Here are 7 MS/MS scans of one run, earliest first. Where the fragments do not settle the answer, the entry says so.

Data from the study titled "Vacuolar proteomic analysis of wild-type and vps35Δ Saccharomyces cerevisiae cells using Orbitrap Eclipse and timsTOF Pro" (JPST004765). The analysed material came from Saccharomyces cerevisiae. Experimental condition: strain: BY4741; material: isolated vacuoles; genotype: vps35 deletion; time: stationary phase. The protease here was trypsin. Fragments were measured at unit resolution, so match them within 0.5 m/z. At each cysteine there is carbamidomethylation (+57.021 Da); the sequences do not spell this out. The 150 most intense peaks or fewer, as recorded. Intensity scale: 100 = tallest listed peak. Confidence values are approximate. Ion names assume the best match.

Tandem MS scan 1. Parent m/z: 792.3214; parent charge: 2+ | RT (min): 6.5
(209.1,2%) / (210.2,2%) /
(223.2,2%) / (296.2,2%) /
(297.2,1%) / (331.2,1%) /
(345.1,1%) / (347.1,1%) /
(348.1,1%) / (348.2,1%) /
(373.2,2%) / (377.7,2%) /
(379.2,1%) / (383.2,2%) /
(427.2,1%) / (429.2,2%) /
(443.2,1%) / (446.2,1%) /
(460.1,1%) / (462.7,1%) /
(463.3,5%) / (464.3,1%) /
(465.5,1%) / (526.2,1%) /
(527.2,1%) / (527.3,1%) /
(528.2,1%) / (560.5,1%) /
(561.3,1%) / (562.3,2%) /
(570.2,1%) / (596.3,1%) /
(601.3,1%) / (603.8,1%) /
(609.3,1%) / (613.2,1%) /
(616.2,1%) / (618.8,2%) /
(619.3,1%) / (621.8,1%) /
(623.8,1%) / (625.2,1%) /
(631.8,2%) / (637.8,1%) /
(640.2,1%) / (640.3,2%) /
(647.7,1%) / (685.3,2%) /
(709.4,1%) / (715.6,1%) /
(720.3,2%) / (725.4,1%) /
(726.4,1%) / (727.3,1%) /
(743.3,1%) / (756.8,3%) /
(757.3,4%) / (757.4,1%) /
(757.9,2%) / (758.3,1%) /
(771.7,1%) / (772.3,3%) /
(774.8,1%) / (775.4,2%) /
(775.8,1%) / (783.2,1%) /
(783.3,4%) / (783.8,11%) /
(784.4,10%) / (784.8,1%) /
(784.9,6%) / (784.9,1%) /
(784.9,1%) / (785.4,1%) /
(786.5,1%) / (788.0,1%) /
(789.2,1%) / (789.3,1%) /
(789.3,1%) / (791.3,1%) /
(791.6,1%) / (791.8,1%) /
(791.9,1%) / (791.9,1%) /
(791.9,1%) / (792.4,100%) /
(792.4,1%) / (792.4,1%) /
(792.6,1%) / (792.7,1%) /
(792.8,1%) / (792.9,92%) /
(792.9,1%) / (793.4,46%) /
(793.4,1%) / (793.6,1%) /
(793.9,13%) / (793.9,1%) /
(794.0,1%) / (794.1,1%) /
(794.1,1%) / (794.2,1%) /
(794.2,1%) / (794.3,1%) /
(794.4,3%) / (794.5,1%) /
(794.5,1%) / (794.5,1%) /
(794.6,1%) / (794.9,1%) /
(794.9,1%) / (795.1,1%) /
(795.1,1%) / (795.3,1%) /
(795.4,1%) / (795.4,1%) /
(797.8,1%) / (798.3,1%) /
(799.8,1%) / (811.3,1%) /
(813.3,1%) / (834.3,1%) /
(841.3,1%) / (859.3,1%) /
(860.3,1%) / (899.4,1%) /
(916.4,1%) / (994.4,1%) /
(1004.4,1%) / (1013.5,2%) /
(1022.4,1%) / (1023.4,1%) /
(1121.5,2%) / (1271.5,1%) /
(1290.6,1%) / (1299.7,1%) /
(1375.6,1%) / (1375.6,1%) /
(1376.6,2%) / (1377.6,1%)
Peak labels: y_3+ at 348.2; y_4+ at 463.3; y_5+ at 562.3; y_6+ at 725.4; y_8+ at 899.4; y_12+ at 1375.6; y_13++ at 756.8; b_2+ at 209.1; b_3+ at 296.2; b_5+ at 570.2; b_6+ at 685.3; b_7+ at 772.3; b_8+ at 859.3; b_9+ at 1022.4; b_10+ at 1121.5; y_3-NH3+ at 331.2; y_4-NH3+ at 446.2; y_7-H2O+ at 794.3; y_11-NH3+ at 1271.5; b_8-H2O+ at 841.3; b_9-H2O+ at 1004.4; a_9+ at 994.4; p-H2O++ at 783.3; y_4+ 13C at 464.3; b_9+ 13C at 1023.4
Top hit: AHSCNN[Deamidated]SSYVDSNK
How sure: 0.50
Could also be: AHSCN[Deamidated]NSSYVDSNK [0.50]
Too few site-determining ions to place the modification firmly.
Protein match: Non-classical export protein 2 (NCE102, Q12207)
Residues: 95-108

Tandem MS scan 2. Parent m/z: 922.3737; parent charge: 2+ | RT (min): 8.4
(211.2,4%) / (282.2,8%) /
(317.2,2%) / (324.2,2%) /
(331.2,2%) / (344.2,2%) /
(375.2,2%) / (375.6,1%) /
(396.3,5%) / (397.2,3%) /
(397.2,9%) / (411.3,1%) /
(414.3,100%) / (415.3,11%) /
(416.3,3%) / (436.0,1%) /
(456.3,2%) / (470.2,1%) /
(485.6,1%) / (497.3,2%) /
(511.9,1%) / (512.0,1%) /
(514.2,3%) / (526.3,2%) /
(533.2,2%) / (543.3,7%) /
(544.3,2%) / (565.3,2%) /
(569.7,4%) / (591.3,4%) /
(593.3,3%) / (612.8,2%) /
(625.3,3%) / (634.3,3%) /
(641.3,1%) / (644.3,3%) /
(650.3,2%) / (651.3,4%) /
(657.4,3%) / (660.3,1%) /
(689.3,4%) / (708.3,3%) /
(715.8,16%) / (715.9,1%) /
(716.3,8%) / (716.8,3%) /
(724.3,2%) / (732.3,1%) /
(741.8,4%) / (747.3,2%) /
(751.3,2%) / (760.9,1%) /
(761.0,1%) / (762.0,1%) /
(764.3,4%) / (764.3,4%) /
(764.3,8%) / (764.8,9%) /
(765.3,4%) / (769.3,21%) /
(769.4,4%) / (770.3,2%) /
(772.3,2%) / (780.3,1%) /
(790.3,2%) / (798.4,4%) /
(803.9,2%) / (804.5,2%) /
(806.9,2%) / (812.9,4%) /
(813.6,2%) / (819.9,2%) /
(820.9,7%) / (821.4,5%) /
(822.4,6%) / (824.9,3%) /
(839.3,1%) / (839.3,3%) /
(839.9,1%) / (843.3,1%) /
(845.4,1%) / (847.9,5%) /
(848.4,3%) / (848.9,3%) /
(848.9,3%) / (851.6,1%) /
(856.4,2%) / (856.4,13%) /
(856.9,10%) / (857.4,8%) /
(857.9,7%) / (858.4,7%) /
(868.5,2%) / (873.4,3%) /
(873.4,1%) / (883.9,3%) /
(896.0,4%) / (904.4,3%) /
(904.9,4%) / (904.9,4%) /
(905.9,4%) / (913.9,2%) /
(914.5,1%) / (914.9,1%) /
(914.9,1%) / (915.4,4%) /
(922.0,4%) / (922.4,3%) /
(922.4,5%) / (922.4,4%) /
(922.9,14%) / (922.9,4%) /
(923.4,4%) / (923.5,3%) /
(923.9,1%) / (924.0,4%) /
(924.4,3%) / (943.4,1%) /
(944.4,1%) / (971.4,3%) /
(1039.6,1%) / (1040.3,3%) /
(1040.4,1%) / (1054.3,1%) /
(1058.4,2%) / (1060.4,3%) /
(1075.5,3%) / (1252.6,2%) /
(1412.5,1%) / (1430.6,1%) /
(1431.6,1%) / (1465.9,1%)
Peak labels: y_4+ at 414.3; y_5+ at 543.3; y_6+ at 657.4; y_8+ at 873.4; y_10+ at 1075.5; b_3+ at 397.2; b_6+ at 769.3; b_8+ at 971.4; b_12++ at 715.8; y_4-H2O+ at 396.3; y_5-NH3+ at 526.3; b_9-H2O+ at 1040.3; a_7+ or y_8-NH3+ at 856.4; y_4+ 13C at 415.3; y_5+ 13C at 544.3
Top hit: HMQDEQDSSENEPIAN
How sure: 0.99
Could also be: none in contention
Protein match: Nucleoporin NUP145 (NUP145, P49687)
Residues: 396-411

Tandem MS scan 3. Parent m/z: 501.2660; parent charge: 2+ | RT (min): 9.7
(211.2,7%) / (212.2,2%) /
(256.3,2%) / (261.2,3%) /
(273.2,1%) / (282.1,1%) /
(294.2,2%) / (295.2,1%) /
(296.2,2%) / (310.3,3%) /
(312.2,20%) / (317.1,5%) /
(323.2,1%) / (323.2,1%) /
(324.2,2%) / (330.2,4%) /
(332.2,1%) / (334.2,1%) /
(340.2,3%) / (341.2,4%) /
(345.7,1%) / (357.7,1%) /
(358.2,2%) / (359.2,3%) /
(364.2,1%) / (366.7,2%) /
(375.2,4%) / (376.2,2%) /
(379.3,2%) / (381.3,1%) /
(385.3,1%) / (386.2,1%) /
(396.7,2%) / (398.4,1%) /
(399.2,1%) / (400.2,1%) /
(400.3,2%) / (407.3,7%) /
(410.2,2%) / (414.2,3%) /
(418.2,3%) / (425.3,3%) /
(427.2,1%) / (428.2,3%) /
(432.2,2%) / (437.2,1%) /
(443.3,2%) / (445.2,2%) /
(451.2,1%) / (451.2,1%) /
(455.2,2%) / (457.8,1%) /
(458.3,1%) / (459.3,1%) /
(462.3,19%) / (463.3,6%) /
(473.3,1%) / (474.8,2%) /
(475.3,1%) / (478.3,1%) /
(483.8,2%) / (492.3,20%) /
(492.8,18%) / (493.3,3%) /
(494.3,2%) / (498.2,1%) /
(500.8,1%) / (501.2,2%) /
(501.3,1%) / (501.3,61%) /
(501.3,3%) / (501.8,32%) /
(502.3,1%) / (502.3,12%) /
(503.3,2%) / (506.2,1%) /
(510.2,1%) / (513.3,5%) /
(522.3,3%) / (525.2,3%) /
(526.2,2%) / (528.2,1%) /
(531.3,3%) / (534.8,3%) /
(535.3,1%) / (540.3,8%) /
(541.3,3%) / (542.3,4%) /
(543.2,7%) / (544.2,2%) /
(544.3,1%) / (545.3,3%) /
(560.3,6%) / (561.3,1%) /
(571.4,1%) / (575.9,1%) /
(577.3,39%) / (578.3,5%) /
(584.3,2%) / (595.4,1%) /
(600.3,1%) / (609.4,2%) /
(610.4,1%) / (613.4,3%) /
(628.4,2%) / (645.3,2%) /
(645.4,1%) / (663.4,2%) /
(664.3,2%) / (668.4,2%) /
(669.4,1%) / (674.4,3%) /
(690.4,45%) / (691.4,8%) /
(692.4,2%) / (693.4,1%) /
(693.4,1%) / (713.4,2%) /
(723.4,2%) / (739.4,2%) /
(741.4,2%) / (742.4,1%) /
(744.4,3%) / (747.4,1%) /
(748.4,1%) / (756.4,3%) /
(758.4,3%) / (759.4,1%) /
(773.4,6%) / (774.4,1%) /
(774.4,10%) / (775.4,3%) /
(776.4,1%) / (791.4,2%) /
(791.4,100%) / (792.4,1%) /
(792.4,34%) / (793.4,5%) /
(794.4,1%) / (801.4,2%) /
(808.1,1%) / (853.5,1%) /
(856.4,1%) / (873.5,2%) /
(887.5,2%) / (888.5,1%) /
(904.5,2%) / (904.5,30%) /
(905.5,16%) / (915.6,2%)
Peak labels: y_2+ at 261.2; y_3+ at 375.2; y_4+ at 462.3; y_5+ at 577.3; y_6+ at 690.4; y_7+ at 791.4; y_8+ at 904.5; b_2+ at 211.2; b_3+ at 312.2; b_4+ at 425.3; b_5+ at 540.3; y_4-NH3+ at 445.2; y_5-NH3+ at 560.3; y_7-H2O+ at 773.4; y_7-NH3+ at 774.4; b_4-H2O+ at 407.3; b_5-H2O+ at 522.3; b_6-H2O+ at 609.4; b_7-H2O+ at 723.4; p-H2O++ at 492.3; y_4+ 13C at 463.3; b_5+ 13C at 541.3; y_5-NH3+ 13C at 561.3; y_5+ 13C at 578.3; y_6+ 13C at 691.4; y_7-H2O+ 13C at 774.4; y_7-NH3+ 13C at 775.4; y_7+ 13C at 792.4; y_8+ 13C at 905.5
Top hit: PLTIDSNNK
How sure: 0.99
Could also be: none in contention
Protein match: Protein DOP1 (DOP1, Q03921)
Residues: 7-15

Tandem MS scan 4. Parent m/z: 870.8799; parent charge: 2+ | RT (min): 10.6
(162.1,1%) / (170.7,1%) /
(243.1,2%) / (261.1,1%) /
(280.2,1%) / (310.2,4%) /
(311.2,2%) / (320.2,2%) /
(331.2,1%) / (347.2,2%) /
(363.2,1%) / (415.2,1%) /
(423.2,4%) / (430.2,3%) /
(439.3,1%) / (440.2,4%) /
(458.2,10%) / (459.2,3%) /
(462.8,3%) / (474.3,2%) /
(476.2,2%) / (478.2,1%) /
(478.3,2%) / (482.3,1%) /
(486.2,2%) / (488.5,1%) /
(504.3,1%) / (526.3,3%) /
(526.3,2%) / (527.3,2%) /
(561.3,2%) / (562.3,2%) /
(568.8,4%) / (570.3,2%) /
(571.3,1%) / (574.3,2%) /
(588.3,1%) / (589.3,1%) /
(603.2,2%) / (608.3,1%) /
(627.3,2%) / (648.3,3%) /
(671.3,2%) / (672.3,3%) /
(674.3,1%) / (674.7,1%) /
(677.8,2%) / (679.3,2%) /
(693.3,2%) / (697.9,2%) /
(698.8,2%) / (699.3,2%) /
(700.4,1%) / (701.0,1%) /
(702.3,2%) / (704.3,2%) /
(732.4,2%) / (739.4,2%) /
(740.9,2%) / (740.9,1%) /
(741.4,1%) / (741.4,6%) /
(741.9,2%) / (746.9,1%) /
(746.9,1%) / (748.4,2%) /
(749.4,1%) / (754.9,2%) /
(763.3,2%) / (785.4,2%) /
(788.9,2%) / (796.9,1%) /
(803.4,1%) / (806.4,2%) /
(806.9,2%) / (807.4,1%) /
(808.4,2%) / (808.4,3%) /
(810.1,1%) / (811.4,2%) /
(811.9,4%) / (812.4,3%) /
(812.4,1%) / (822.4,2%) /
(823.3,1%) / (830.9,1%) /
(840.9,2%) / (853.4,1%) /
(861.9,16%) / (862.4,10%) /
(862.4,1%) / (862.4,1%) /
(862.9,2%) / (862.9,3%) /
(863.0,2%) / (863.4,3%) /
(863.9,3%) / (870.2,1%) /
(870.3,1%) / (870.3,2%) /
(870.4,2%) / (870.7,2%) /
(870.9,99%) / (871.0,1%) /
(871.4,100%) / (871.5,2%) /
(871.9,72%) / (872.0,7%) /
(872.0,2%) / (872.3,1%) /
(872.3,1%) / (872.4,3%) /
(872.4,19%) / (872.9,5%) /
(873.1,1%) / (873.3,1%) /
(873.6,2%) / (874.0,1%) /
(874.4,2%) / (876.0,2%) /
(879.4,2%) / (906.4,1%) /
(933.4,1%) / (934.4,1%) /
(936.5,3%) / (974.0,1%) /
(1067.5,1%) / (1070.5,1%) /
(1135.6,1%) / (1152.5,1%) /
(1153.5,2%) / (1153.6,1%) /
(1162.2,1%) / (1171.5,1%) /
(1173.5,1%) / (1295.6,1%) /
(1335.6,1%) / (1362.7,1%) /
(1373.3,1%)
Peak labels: y_2+ at 310.2; y_3+ at 439.3; y_4+ at 570.3; y_5+ at 671.3; y_6+ at 808.4; y_7+ at 936.5; y_12++ at 740.9; y_13++ at 806.4; b_2+ at 261.1; b_4+ at 476.2; b_8+ at 933.4; b_9+ at 1070.5; b_10+ at 1171.5; b_2-H2O+ at 243.1; b_4-H2O+ at 458.2; b_10-H2O+ at 1153.5; a_5+ at 561.3; a_6+ at 648.3; p-H2O++ at 861.9
Top hit: EMQSLSEQHTMEYK
How sure: 0.99
Could also be: none in contention
Protein match: Chromatin structure-remodeling complex subunit RSC4 (RSC4, Q02206)
Residues: 433-446

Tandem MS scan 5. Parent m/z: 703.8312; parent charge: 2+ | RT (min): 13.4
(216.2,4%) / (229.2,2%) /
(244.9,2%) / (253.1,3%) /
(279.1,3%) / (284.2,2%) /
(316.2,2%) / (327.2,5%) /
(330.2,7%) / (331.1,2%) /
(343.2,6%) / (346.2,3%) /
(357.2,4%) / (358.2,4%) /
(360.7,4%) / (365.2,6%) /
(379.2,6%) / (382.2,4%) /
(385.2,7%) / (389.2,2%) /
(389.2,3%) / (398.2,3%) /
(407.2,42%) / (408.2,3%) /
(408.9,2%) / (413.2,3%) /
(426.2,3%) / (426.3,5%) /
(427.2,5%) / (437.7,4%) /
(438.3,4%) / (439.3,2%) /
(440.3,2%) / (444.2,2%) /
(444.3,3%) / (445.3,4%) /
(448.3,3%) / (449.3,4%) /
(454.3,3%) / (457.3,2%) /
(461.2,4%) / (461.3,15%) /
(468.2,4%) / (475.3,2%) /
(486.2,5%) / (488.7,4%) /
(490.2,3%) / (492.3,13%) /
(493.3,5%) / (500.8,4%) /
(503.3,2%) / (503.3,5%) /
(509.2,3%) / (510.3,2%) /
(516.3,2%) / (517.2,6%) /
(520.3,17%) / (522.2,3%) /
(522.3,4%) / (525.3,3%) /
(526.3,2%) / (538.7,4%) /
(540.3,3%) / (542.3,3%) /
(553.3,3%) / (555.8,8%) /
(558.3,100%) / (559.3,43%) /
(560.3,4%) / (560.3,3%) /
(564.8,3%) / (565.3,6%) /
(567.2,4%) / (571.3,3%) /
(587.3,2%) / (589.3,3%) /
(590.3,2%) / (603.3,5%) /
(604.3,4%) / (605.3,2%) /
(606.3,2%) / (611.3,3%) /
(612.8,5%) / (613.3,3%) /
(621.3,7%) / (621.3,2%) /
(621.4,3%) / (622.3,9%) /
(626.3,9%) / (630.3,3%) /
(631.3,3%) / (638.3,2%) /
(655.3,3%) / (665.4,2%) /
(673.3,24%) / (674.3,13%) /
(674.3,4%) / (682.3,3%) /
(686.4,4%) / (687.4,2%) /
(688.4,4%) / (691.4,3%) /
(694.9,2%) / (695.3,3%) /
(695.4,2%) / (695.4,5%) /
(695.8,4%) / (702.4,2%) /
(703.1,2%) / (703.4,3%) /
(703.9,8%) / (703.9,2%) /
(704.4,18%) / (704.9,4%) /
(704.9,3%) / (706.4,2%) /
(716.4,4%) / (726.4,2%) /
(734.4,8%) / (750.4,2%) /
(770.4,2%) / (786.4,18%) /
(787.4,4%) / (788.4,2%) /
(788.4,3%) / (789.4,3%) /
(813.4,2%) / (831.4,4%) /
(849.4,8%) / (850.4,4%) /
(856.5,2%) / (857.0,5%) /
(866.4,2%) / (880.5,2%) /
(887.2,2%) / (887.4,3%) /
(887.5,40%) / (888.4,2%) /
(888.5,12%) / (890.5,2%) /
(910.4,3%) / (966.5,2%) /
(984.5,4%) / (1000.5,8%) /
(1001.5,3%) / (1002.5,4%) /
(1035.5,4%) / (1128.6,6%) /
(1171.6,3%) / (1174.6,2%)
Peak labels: y_3+ at 346.2; y_4+ at 461.3; y_5+ at 558.3; y_6+ at 673.3; y_7+ at 786.4; y_8+ at 887.5; y_9+ at 1000.5; y_10+ at 1128.6; y_11++ at 622.3; b_2+ at 279.1; b_3+ at 407.2; b_4+ at 520.3; b_5+ at 621.3; b_6+ at 734.4; b_7+ at 849.4; y_6-H2O+ at 655.3; y_10-H2O++ at 555.8; b_3-H2O+ at 389.2; b_4-NH3+ at 503.3; b_5-H2O+ at 603.3; b_6-H2O+ at 716.4; b_7-H2O+ at 831.4; a_3+ at 379.2; a_4+ at 492.3; b_3+ 13C at 408.2; y_5+ 13C at 559.3; y_6+ 13C at 674.3; y_7+ 13C at 787.4; b_7+ 13C at 850.4; y_8+ 13C at 888.4; y_9+ 13C at 1001.5
Top hit: YDQLTIDPN[Deamidated]GNR
How sure: 0.90
Could also be: YDQLTIDPNGN[Deamidated]R [0.05]
Too few site-determining ions to place the modification firmly.
Protein match: ATP-dependent bile acid permease (YBT1, P32386)
Residues: 682-693

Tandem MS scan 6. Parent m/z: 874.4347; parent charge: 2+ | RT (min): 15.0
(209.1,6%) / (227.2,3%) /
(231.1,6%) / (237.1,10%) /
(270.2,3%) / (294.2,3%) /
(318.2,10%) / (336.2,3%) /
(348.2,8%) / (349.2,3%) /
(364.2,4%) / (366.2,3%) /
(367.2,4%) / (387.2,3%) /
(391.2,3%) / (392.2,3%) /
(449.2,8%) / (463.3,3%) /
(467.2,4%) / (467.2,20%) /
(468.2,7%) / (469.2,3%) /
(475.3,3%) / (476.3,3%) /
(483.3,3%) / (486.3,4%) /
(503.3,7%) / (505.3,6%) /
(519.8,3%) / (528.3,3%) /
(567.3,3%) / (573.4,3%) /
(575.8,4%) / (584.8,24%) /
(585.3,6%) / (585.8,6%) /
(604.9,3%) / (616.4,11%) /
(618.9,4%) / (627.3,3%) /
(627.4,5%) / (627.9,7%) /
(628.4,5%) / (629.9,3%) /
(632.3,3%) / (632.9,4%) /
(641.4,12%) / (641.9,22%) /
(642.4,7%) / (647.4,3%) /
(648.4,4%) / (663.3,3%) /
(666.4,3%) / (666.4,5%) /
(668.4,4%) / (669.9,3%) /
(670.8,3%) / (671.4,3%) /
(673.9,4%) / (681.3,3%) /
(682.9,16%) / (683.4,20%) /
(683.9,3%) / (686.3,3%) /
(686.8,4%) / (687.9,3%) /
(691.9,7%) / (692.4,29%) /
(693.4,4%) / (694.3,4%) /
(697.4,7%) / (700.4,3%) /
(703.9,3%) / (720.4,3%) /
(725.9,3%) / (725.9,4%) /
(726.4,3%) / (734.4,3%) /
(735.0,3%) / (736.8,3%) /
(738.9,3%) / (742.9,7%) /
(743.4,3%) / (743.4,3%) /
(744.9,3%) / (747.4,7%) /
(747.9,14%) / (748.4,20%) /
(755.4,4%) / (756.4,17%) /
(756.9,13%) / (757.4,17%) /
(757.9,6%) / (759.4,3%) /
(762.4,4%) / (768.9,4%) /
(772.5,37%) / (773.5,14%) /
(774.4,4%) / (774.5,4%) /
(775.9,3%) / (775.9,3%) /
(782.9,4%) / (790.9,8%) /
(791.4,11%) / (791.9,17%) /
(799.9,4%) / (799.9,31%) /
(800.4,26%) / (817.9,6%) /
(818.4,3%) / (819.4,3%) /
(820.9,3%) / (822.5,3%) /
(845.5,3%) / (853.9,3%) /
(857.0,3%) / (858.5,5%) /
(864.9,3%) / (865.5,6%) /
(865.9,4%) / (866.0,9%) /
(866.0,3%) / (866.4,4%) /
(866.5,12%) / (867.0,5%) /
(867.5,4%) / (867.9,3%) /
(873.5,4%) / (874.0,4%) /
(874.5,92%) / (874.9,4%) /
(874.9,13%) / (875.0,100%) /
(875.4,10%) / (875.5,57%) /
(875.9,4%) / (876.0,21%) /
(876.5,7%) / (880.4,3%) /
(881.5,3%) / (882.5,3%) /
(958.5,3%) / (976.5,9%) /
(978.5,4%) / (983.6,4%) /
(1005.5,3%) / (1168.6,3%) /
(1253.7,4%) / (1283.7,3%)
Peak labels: y_2+ at 237.1; y_3+ at 366.2; y_4+ at 467.2; y_6+ at 694.3; y_9+ at 976.5; b_5+ at 503.3; b_6+ at 616.4; b_7+ at 772.5; b_9+ at 983.6; b_11+ at 1168.6; b_11++ at 584.8; b_12++ at 641.4; b_14++ at 756.4; b_15++ at 799.9; y_3-H2O+ at 348.2; y_4-H2O+ at 449.2; b_3-H2O+ at 270.2; b_5-NH3+ at 486.3; b_7-NH3+ at 755.4; a_5+ at 475.3; p-H2O++ at 865.5; y_4+ 13C at 468.2; b_7+ 13C at 773.5
Top hit: LSSSQLRPNANITESM
How sure: 0.99
Could also be: none in contention
Protein match: Low-affinity phosphate transporter PHO91 (PHO91, P27514)
Residues: 374-389

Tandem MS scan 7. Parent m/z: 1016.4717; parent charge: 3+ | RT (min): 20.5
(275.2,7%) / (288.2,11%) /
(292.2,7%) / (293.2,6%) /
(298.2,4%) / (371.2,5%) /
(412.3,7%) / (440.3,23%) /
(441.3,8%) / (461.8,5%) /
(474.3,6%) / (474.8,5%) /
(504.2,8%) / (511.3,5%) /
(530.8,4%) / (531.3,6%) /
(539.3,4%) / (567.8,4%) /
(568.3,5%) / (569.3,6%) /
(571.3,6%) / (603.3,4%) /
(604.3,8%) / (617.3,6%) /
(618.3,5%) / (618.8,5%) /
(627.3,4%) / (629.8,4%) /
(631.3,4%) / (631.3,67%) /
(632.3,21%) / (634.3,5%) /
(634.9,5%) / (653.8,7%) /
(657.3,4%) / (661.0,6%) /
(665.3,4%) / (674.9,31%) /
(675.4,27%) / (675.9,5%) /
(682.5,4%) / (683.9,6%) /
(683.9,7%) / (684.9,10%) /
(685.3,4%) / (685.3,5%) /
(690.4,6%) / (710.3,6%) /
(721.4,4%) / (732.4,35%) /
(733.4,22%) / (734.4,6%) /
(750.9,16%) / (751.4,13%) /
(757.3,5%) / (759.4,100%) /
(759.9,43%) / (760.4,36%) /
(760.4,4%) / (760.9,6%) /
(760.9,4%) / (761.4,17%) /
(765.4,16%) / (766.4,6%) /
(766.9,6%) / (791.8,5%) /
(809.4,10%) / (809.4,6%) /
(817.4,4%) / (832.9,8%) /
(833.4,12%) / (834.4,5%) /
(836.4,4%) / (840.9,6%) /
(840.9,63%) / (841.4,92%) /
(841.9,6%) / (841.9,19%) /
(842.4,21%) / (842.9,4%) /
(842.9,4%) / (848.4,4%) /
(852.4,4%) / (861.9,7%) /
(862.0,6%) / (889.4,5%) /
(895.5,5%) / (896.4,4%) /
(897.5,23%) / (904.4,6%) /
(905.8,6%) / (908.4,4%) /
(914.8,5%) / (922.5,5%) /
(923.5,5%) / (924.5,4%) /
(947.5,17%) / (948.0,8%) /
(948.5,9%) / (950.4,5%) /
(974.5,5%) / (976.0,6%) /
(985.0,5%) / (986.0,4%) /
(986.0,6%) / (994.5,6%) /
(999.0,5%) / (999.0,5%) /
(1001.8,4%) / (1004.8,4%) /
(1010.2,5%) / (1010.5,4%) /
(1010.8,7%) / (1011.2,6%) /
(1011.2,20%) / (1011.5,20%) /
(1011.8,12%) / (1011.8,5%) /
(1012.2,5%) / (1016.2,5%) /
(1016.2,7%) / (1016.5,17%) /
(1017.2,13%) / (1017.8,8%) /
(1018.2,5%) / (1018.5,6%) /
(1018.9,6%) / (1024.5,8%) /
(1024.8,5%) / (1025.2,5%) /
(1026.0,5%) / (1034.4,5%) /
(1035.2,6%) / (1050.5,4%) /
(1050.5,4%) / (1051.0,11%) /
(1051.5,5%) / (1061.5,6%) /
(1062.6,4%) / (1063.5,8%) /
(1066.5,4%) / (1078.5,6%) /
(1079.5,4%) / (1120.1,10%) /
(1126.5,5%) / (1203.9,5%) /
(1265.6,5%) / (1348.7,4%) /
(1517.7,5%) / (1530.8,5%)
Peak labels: y_3+ at 275.2; y_7+ at 631.3; y_8+ at 732.4; y_9+ at 833.4; y_10+ at 947.5; y_11+ at 1078.5; y_15+ at 1517.7; y_15++ at 759.4; y_16++ at 840.9; y_17++ at 897.5; b_2+ at 288.2; b_6+ at 809.4; b_7+ at 922.5; b_8+ at 1051.5; b_12++ at 765.4; y_7+ 13C at 632.3; y_9+ 13C at 834.4; y_11+ 13C at 1079.5
Top hit: TWTEYQLETTIYPNEVMNTTPDGSGAK with an M+1 precursor
How sure: 0.90
Could also be: none in contention
Protein match: Vacuolar protein sorting/targeting protein VPS10 (PEP1, P32319)
Residues: 541-567